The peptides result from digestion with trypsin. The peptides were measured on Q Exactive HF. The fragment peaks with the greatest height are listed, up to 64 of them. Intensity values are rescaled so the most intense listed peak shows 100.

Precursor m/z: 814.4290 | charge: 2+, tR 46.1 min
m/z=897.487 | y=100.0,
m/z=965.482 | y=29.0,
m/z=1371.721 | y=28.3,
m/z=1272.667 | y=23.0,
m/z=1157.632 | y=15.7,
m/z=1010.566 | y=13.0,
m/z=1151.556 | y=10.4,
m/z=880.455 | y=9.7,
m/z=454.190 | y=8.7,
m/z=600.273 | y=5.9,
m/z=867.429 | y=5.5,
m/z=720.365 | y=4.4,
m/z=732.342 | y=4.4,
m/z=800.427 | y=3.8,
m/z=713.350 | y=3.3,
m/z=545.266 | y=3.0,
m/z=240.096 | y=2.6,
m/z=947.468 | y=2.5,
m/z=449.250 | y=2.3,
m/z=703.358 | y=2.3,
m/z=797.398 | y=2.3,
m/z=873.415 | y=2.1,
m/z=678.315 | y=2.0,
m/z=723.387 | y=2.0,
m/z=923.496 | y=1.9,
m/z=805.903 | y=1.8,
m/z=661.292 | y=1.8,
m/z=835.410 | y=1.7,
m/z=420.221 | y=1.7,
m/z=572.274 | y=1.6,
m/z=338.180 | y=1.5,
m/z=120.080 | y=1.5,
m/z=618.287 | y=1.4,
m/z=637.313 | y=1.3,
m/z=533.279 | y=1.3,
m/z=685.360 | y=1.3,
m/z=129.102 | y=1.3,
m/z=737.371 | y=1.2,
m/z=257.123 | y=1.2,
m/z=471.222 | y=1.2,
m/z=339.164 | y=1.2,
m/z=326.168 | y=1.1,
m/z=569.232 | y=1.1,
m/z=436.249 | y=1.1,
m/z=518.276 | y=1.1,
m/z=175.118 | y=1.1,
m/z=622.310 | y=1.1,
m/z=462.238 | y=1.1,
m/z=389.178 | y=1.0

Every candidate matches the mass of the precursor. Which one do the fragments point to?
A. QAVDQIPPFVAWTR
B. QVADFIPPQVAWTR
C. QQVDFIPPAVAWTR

Answer: C
b and y ions matched: 3 for A, 3 for B and 13 for C.

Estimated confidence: 99%
Fragment annotation: immonium F 120.080; y1 175.118; b2-17 240.096; b2 257.123; b3-18 338.180; b3-17 339.164; int. PPAVA 436.249; y8^2 449.250; b4-17 454.190; y3 462.238; b4 471.222; y4 533.279; b5-18 600.273; b5 618.287; y6-18 685.360; b6-18 713.350; y7 800.427; precursor-17^2 805.903; y8-17 880.455; y8 897.487; y9 1010.566; y10 1157.632; y11 1272.667; y12 1371.721